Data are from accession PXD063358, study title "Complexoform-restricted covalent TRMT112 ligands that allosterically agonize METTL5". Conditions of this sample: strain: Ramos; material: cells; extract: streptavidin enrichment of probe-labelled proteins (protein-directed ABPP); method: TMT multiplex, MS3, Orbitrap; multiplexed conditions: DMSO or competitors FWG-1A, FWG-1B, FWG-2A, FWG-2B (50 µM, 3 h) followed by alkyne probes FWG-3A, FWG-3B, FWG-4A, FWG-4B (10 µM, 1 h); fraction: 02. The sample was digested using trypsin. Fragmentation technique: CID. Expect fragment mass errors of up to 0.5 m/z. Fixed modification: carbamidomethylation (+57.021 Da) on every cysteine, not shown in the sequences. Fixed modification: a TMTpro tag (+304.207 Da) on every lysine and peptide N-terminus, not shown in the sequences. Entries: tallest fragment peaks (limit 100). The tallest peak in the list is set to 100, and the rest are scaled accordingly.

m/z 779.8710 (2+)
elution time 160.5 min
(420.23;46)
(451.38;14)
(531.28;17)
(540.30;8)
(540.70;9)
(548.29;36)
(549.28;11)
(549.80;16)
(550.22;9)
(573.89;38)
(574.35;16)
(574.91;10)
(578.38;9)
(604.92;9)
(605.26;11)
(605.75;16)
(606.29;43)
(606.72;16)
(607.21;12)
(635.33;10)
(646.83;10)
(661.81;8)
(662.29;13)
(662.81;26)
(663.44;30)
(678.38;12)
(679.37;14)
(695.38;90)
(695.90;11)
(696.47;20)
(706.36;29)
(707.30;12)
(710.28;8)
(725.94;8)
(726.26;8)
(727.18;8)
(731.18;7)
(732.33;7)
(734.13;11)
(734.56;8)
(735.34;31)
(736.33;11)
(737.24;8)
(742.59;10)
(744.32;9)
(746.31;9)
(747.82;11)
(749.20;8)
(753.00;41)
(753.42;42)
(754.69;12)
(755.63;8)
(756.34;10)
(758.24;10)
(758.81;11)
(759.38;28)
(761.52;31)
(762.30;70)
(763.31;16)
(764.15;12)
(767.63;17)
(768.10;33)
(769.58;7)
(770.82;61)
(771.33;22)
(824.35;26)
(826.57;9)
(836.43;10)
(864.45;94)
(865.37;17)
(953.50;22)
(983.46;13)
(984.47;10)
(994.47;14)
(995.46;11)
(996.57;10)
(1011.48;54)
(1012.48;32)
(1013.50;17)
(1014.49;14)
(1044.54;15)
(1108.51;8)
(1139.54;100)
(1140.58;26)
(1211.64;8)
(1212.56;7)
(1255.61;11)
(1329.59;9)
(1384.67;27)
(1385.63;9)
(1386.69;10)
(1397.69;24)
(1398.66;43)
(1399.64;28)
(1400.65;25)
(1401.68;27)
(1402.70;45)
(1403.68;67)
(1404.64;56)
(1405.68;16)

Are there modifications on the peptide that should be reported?
No, none to report.

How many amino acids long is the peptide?
Peptide length = 10 residues.

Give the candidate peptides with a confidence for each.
{"DGEEEFPFER": "near certain"}

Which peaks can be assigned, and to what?
451.38 y3
548.29 y4
695.38 y5
824.35 y6
953.50 y7
1139.54 y9
420.23 b1
606.29 b3
735.34 b4
864.45 b5
1011.48 b6
1108.51 b7
1255.61 b8
1384.67 b9
531.28 y4-NH3
678.38 y5-NH3
578.38 a3
770.82 prec-H2O++
549.28 y4 iso1
736.33 b4 iso1
865.37 b5 iso1
1012.48 b6 iso1
1140.58 y9 iso1
1385.63 b9 iso1

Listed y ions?
y3, y4, y5, y6, y7 and y9.